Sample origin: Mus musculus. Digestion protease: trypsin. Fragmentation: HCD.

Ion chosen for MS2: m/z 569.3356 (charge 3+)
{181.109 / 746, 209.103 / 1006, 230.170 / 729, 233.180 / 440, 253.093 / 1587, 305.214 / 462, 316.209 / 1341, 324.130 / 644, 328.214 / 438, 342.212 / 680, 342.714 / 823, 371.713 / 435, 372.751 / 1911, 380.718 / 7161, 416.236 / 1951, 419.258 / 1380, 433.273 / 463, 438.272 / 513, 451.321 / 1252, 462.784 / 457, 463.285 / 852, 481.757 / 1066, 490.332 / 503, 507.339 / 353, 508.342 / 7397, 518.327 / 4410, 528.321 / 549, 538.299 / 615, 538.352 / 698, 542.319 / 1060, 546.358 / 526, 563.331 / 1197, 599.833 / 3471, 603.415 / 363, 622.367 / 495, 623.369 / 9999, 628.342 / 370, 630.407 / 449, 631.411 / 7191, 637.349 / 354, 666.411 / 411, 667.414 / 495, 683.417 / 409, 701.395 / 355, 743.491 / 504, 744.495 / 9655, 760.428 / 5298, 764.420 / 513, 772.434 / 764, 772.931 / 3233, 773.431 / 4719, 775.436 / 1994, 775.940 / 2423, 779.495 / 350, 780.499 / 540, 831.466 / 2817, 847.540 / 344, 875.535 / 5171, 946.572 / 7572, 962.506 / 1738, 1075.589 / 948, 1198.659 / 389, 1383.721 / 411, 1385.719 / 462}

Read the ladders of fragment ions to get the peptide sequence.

From precursor m/z 569.3356 and charge 3+, the neutral mass comes to 1704.985 Da.

y series (read from the C-terminus; start 19.018, water plus a proton):
y1 451.321: +432.303 = K(+304.21)
y2 508.342: +57.021 = G
y3 623.369: +115.027 = D
y4 760.428: +137.059 = H
y5 831.466: +71.038 = A
y6 962.506: +131.040 = M
y7 1075.589: +113.083 = L/I
Mass difference, last y ion to MH+: 630.40 = a gap (residues unknown)

Reading from the N-terminal end, the b series starts at a proton (1.007):
b1 419.258: +418.251 = N with the terminal +304.21
b2 518.327: +99.069 = V
b3 631.411: +113.084 = L/I
b4 744.495: +113.084 = L/I
b5 875.535: +131.040 = M
b6 946.572: +71.037 = A
b8 1198.659: +252.087 = possibly D + H (order not shown)
How far from the last b ion to MH+ minus water? 489.32 = possibly G + K(+304.21) (order not shown)

For the matched peptide, [+304.2071]-NVILMAHDGK[+304.2071], the calculated mass is 1704.984 Da. The masses do not tell L from I, so that choice is not read from the ladders.

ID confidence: high
Labelled peaks: y3 (623.37), b4 (744.50), b6 (946.57), y2 (508.34), b3 (631.41), y4^2+ (380.72), y4 (760.43), b5 (875.54), b2 (518.33), b8^2+ (599.83), y5 (831.47), y5^2+ (416.24), y6 (962.51), int HD (253.09), b1 (419.26), y1 (451.32), precursor-18^3+ (563.33), y6^2+ (481.76), b7^2+ (542.32), int AH (209.10), y7 (1075.59), int AH-28 (181.11), int AHD (324.13), y7^2+ (538.30), a2 (490.33), intact tag (305.21), y4-18^2+ (371.71), b8 (1198.66), b9^2+ (628.34), a3 (603.42), a5 (847.54)